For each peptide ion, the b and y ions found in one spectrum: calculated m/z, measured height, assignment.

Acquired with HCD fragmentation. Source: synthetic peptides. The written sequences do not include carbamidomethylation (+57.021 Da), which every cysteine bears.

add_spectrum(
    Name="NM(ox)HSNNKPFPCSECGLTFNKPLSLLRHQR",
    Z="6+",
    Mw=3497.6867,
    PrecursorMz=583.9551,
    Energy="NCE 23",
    ions={
    175.119: (20, "y1"),
    262.086: (17, "b2"),
    362.831: (12, "b9+++"),
    373.896: (16, "y9+++"),
    395.182: (63, "b10+++"),
    399.145: (8, "b3"),
    421.682: (23, "b7++"),
    448.526: (73, "b11+++"),
    454.609: (10, "y11+++"),
    455.272: (9, "y7++"),
    477.536: (22, "b12+++"),
    503.632: (74, "y12+++"),
    520.550: (57, "b13+++"),
    537.314: (362, "y13+++"),
    543.743: (143, "b9++"),
    560.341: (98, "y9++"),
    573.894: (14, "b14+++"),
    575.009: (111, "y14+++"),
    592.269: (55, "b10++"),
    594.016: (653, "y15+++"),
    596.338: (14, "y4"),
    624.388: (14, "y10++"),
    647.360: (1000, "y16+++"),
    664.278: (26, "b17+++"),
    672.285: (160, "b11++"),
    681.410: (42, "y11++"),
    690.374: (157, "y17+++"),
    714.262: (15, "b6"),
    715.801: (108, "b12++"),
    719.385: (191, "y18+++"),
    754.944: (43, "y12++"),
    772.728: (23, "y19+++"),
    780.322: (114, "b13++"),
    805.468: (65, "y13++"),
    888.848: (53, "b15++")
}
)

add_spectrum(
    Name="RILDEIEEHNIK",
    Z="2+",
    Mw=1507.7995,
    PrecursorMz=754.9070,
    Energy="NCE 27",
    ions={
    147.113: (40, "y1"),
    260.197: (30, "y2"),
    374.240: (126, "y3"),
    498.303: (240, "b4"),
    511.299: (117, "y4"),
    568.291: (236, "b9++"),
    625.312: (1000, "b10++"),
    627.346: (60, "b5"),
    640.341: (73, "y5"),
    681.854: (463, "b11++"),
    740.430: (37, "b6"),
    869.473: (93, "b7"),
    882.468: (20, "y7"),
    998.515: (194, "b8"),
    1011.511: (124, "y8"),
    1135.574: (108, "b9")
}
)

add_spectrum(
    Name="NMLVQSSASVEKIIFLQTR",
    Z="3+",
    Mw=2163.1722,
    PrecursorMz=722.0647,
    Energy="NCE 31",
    ions={
    175.119: (213, "y1"),
    246.091: (504, "b2"),
    276.167: (51, "y2"),
    359.175: (635, "b3"),
    404.225: (56, "y3"),
    458.243: (69, "b4"),
    664.378: (278, "y5"),
    746.430: (158, "y13++"),
    777.462: (292, "y6"),
    789.946: (538, "y14++"),
    853.975: (815, "y15++"),
    890.546: (175, "y7"),
    903.510: (1000, "y16++"),
    945.014: (107, "b17++"),
    960.052: (785, "y17++"),
    1017.503: (91, "b10"),
    1018.641: (124, "y8"),
    1146.546: (51, "b11"),
    1147.683: (201, "y9"),
    1333.784: (137, "y11")
}
)

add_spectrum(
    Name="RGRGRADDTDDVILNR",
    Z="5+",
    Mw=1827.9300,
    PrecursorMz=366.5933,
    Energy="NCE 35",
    ions={
    175.119: (303, "y1"),
    185.619: (8, "b3++"),
    195.123: (8, "b5+++"),
    201.627: (12, "y3++"),
    214.130: (8, "b2"),
    218.802: (7, "b6+++"),
    257.144: (296, "b7+++"),
    258.169: (16, "y4++"),
    289.162: (221, "y2"),
    292.180: (27, "b5++"),
    295.486: (548, "b8+++"),
    327.699: (25, "b6++"),
    329.169: (49, "b9+++"),
    367.511: (626, "b10+++"),
    370.231: (3, "b3"),
    385.212: (183, "b7++"),
    402.246: (827, "y3"),
    405.854: (1000, "b11+++"),
    427.252: (19, "b4"),
    438.876: (6, "b12+++"),
    442.726: (65, "b8++"),
    493.250: (19, "b9++"),
    515.330: (183, "y4"),
    550.763: (105, "b10++"),
    588.281: (6, "y10++"),
    608.277: (86, "b11++"),
    657.811: (3, "b12++")
}
)